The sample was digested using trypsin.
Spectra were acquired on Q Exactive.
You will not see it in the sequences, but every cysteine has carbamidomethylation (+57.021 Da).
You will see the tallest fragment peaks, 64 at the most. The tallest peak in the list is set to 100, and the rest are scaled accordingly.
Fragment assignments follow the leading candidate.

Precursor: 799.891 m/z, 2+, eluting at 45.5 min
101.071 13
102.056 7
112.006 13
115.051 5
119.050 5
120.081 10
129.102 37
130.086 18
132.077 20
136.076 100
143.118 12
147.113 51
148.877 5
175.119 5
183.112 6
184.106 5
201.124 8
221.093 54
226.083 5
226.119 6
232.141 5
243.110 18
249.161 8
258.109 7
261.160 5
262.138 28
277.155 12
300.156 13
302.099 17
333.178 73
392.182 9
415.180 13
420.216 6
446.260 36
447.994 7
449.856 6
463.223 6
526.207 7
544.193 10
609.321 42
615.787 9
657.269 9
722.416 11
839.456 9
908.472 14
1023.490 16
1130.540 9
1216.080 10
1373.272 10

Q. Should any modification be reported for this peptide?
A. No.

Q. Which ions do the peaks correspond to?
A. 101.071 is Imm-Q; 129.102 is y1-H2O; 130.086 is y1-NH3; 136.076 is Imm-Y; 147.113 is y1; 221.093 is b2; 243.110 is int NQ; 249.161 is int IY-CO; 262.138 is y2; 277.155 is int IY; 300.156 is int ADI; 302.099 is int DAD; 333.178 is y3; 392.182 is int DIY; 415.180 is int DADI; 446.260 is y4; 609.321 is y5; 722.416 is y6; 908.472 is y8; 1023.490 is y9

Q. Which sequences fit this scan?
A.
- YGINQDADIYIADK - almost certain